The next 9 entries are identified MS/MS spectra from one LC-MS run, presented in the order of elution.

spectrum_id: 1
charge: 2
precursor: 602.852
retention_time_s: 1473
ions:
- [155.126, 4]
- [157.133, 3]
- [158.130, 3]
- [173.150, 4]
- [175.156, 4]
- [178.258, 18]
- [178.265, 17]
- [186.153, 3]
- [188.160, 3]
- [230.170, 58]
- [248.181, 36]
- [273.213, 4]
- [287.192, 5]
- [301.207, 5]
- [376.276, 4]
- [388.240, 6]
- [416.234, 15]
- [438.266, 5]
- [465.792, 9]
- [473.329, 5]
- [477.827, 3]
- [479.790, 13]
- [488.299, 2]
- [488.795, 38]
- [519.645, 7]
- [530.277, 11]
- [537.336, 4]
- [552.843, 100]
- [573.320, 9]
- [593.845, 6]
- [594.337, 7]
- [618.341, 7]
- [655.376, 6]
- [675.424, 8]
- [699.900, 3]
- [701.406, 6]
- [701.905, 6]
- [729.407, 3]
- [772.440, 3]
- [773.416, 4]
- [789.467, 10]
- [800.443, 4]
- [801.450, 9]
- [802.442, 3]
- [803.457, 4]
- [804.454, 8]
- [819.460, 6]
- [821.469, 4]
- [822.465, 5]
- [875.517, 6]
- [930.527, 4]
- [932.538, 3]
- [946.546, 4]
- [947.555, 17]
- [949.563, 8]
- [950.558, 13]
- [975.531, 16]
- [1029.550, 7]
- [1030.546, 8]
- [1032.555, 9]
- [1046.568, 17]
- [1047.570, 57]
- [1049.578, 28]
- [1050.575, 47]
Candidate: [TMT6plex]-ADNDALK[TMT6plex] (prob. 85%); else another sequence or form (prob. 15%)
Assignments:
mz,ion
230.170,tag ion
273.213,a1
301.207,b1
376.276,y1
388.240,a2
416.234,b2
530.277,b3
593.845,p-H2O^2
594.337,p-NH3^2
675.424,y4
772.440,y5-NH3
789.467,y5

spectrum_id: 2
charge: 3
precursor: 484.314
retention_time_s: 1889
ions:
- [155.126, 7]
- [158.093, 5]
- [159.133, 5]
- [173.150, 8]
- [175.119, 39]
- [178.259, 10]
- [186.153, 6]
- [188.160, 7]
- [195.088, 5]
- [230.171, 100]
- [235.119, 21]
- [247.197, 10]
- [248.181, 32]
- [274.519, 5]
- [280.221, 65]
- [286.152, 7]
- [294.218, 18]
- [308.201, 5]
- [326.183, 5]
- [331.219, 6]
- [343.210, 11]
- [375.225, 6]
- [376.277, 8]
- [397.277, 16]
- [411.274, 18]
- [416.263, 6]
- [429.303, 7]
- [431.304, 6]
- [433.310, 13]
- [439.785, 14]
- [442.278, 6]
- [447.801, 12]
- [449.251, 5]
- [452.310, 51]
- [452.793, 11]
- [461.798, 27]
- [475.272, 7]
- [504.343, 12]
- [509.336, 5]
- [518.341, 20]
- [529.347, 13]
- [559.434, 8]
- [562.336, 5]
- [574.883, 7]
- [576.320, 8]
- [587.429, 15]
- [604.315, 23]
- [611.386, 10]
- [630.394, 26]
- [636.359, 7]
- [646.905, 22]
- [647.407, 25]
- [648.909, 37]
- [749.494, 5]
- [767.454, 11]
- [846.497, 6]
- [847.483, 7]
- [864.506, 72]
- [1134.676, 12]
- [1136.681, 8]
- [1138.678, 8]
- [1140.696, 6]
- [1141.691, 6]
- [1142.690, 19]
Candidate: [TMT6plex]-K[TMT6plex]PHTLLQR (prob. 99%)
Assignments:
mz,ion
158.093,y1-NH3
175.119,y1
230.171,tag ion
286.152,y2-NH3
294.218,b1^2
375.225,y6-H2O^2
411.274,b3^2
416.263,y3
449.251,int(PHTL)
452.793,b4-H2O^2
461.798,b4^2
509.336,b5-H2O^2
518.341,b5^2
529.347,y4
559.434,a1
562.336,int(PHTLL)
574.883,b6^2
587.429,b1
630.394,y5
767.454,y6
846.497,y7-H2O
847.483,y7-NH3
864.506,y7

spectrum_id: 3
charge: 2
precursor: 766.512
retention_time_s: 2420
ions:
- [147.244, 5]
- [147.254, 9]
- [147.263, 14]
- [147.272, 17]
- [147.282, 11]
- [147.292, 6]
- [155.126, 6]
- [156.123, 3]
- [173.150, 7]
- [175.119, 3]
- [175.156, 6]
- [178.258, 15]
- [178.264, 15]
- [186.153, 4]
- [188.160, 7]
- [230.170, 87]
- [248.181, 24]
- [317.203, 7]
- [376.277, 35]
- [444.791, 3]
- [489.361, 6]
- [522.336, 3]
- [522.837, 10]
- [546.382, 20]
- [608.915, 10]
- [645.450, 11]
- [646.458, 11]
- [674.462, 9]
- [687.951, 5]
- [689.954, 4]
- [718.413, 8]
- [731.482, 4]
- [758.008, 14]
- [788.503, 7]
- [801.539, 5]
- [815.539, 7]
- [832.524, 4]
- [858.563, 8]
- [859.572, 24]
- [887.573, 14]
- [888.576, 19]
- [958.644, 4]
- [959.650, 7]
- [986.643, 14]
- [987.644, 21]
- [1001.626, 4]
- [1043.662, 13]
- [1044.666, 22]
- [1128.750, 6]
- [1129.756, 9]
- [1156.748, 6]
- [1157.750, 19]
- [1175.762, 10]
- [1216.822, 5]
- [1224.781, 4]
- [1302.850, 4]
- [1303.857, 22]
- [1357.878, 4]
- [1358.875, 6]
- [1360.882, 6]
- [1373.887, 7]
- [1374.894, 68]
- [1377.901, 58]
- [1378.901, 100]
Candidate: [TMT6plex]-SK[TMT6plex]GGVVGIK[TMT6plex] (prob. 99%)
Assignments:
mz,ion
230.170,tag ion
317.203,b1
376.277,y1
489.361,y2
522.336,b7^2
546.382,y3
645.450,y4
674.462,b2
731.482,b3
788.503,b4
801.539,y6
858.563,y7
859.572,a5
887.573,b5
958.644,a6
986.643,b6
1043.662,b7
1128.750,a8
1156.748,b8

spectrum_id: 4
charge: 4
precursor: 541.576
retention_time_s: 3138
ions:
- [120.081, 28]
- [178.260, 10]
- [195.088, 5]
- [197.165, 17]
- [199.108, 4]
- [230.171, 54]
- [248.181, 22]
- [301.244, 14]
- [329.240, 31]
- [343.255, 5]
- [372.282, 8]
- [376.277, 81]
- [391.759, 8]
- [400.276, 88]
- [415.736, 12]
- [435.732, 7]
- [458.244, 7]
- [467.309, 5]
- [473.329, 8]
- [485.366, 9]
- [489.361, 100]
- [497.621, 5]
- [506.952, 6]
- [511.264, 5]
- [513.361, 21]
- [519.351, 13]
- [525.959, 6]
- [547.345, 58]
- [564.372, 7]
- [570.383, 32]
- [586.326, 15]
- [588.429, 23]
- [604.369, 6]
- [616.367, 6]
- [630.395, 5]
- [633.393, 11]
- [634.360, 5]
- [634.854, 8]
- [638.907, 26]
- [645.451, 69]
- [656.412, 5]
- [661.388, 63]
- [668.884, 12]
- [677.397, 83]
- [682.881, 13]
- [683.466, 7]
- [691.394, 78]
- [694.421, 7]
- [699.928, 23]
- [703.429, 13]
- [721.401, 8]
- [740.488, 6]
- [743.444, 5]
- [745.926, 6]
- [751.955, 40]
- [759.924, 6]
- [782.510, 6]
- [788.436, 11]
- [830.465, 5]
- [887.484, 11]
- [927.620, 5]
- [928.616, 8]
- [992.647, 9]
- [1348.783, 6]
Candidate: [TMT6plex]-VAFNPEQRPLHGVLK[TMT6plex] (prob. 99%)
Assignments:
mz,ion
120.081,imm F
195.088,int(HG)
230.171,tag ion
301.244,a1
329.240,b1
372.282,a2
376.277,y1
391.759,y5^2
400.276,b2
489.361,y2
506.952,b11^3
511.264,int(PEQR)
519.351,a3
525.959,b12^3
547.345,b3
586.326,b8^2
588.429,y3
630.395,y9-NH3^2
633.393,a4
634.854,b9^2
638.907,y9^2
645.451,y4
661.388,b4
682.881,b10-NH3^2
691.394,b10^2
694.421,y10-H2O^2
703.429,y10^2
721.401,int(PEQRPL)
743.444,y11-NH3^2
751.955,y11^2
759.924,b11^2
782.510,y5
788.436,b12^2
887.484,b6
992.647,y7

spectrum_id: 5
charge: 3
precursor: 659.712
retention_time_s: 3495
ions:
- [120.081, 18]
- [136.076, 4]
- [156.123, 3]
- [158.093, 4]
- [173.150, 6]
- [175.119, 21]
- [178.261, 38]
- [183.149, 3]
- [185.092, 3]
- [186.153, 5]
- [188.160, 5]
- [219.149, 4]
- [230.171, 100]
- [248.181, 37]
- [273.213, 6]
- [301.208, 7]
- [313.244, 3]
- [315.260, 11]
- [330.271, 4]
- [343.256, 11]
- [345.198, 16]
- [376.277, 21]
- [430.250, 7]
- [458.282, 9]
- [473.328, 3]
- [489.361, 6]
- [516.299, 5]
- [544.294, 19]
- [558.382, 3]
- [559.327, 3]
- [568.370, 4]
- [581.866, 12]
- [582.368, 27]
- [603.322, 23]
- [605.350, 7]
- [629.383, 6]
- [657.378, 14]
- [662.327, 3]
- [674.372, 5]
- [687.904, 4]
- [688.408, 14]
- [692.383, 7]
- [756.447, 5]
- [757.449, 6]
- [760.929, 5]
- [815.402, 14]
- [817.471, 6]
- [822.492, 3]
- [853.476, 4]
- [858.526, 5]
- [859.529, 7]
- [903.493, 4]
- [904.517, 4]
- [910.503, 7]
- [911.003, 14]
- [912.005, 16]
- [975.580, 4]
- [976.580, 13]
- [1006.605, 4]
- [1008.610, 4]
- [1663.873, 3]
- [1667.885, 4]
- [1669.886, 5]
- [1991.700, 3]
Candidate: [TMT6plex]-DLFSLK[TMT6plex]PDQSNVR (prob. 99%)
Assignments:
mz,ion
120.081,imm F
158.093,y1-NH3
175.119,y1
230.171,tag ion
345.198,b1
458.282,b2
558.382,int(SLK[TMT6plex])
581.866,b6^2
603.322,y5
605.350,b3
674.372,b4-H2O
687.904,b8^2
692.383,b4
815.402,y7
Probable co-eluting peptide: [TMT6plex]-AENLVFVQTDK[TMT6plex]PIYK[TMT6plex]PGQTVK[TMT6plex], charge 5, m/z 659.20; its peaks: y1 376.277, b2 430.250, b3 544.294, b4 657.378, b5 756.447, y6 858.526

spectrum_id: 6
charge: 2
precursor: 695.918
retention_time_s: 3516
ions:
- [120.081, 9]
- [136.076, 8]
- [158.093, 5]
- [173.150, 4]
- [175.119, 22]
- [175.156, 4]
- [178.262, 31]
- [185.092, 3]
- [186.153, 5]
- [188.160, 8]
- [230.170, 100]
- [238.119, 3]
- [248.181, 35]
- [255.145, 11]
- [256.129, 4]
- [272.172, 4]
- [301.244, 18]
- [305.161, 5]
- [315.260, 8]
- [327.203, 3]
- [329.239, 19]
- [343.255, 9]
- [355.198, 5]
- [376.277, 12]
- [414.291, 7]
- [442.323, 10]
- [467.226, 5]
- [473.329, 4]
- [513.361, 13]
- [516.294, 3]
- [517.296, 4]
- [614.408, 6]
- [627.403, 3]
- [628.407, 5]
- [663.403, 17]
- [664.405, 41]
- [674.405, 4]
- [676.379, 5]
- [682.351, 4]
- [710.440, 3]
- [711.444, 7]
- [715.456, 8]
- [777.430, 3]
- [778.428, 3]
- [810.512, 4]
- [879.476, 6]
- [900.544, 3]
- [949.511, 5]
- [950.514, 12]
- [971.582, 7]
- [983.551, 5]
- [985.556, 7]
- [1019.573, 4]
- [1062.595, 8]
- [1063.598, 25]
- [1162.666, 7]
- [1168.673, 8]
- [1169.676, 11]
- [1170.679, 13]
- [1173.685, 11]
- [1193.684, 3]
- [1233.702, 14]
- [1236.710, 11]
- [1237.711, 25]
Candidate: [TMT6plex]-VLATTPSAVFR (prob. 99%)
Taxon: Cricetulus griseus
Assignments:
mz,ion
120.081,imm F
158.093,y1-NH3
175.119,y1
230.170,tag ion
238.119,int(PSA-H2O)
256.129,int(PSA)
301.244,a1
305.161,y2-NH3
329.239,b1
355.198,int(PSAV)
442.323,b2
513.361,b3
614.408,b4
676.379,y6
715.456,b5
777.430,y7
949.511,y9
1062.595,y10

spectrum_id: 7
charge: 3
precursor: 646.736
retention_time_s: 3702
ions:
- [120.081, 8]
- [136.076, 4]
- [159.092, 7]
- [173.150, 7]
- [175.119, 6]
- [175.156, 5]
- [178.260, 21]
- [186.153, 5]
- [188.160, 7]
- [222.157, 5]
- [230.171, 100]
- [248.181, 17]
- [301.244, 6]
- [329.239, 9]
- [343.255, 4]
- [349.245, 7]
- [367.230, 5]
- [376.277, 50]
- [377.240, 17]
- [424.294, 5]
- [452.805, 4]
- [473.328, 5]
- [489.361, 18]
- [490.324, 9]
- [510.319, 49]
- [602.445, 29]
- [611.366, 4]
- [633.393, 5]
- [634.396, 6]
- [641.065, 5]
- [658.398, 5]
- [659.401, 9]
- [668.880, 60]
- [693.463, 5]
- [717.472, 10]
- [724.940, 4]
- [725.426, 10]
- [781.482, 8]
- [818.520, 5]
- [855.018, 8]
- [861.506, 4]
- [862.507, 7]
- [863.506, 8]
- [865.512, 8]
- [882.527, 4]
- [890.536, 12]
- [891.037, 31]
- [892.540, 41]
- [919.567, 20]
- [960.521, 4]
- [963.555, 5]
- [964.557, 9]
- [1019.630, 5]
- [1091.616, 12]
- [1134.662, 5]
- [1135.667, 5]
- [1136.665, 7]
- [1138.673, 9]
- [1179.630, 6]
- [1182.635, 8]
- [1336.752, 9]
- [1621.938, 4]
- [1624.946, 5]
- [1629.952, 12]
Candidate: [TMT6plex]-FLK[TMT6plex]GDTTDLLK[TMT6plex] (prob. 99%)
Taxon: Cricetulus griseus
Assignments:
mz,ion
120.081,imm F
230.171,tag ion
349.245,a1
376.277,y1
377.240,b1
424.294,b3^2
452.805,b4^2
489.361,y2
490.324,b2
510.319,b5^2
602.445,y3
611.366,b7^2
641.065,p-NH3^3
668.880,b8^2
717.472,y4
724.940,y9^2
725.426,b9^2
781.482,y10^2
818.520,y5
919.567,y6
1019.630,b5
1091.616,y8
1336.752,b8

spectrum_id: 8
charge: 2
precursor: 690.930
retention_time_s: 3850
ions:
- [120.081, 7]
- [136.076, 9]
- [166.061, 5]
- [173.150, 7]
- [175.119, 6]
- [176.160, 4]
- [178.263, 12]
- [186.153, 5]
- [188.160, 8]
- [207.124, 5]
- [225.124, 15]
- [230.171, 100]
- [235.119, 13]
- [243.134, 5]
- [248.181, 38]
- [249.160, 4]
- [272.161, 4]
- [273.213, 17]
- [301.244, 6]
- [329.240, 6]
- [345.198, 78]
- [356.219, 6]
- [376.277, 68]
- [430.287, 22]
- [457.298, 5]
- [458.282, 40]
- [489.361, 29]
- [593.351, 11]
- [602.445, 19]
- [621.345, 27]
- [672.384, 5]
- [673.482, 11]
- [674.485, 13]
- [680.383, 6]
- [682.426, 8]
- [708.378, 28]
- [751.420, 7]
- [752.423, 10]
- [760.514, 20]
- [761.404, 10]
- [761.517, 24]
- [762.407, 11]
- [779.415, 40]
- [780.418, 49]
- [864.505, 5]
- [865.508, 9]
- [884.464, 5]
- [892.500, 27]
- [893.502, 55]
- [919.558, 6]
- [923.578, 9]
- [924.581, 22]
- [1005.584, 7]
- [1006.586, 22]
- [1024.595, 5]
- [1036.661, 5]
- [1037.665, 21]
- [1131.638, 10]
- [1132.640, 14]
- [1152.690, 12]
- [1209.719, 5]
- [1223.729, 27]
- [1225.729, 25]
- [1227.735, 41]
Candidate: [TMT6plex]-DLYSALIK[TMT6plex] (prob. 99%)
Taxon: Cricetulus griseus
Assignments:
mz,ion
136.076,imm Y
230.171,tag ion
272.161,int(SAL)
345.198,b1
376.277,y1
430.287,a2
458.282,b2
489.361,y2
593.351,a3
602.445,y3
621.345,b3
673.482,y4
680.383,a4
708.378,b4
751.420,a5
760.514,y5
761.404,b5-H2O
779.415,b5
864.505,a6
892.500,b6
923.578,y6
1005.584,b7
1036.661,y7

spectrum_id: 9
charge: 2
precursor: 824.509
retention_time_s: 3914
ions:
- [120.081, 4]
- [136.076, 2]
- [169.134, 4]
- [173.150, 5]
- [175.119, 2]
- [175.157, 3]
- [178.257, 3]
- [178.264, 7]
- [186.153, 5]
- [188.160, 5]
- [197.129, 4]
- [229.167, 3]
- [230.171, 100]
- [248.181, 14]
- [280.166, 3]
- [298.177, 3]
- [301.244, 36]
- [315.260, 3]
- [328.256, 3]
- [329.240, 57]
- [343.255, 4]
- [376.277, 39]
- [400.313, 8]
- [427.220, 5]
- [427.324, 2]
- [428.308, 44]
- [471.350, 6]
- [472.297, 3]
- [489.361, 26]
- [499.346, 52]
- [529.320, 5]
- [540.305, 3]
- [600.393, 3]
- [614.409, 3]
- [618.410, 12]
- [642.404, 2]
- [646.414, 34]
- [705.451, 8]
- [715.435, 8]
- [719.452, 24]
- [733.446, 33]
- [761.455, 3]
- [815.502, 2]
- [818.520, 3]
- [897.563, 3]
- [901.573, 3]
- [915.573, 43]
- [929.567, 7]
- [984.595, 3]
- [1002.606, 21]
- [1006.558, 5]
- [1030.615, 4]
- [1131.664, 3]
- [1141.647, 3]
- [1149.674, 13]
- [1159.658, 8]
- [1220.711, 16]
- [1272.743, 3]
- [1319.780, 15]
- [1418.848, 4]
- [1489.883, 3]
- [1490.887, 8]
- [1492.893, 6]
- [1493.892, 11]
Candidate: [TMT6plex]-VVAFSPVTELK[TMT6plex] (prob. 99%)
Assignments:
mz,ion
120.081,imm F
169.134,int(PV-CO)
197.129,int(PV)
230.171,tag ion
280.166,int(PVT-H2O)
298.177,int(PVT)
301.244,a1
329.240,b1
376.277,y1
400.313,a2
427.220,int(PVTE)
428.308,b2
471.350,a3
489.361,y2
499.346,b3
540.305,int(PVTEL)
600.393,y3-H2O
618.410,y3
646.414,b4
705.451,a5
715.435,b5-H2O
719.452,y4
733.446,b5
815.502,p-H2O^2
818.520,y5
897.563,y6-H2O
901.573,a7
915.573,y6
929.567,b7
984.595,y7-H2O
1002.606,y7
1030.615,b8
1131.664,y8-H2O
1141.647,b9-H2O
1149.674,y8
1159.658,b9
1220.711,y9
1272.743,b10
1319.780,y10

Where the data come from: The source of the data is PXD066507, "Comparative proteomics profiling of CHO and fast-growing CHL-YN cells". This sample is of Cricetulus griseus origin. Recorded for this sample: tmt channels: CHO-K1-IgG cells, CHL-YN-IgG cells, lung tissue (triplicates); fraction: 24. Digestion protease: trypsin. Fragmentation: HCD; instrument: Orbitrap Fusion Lumos.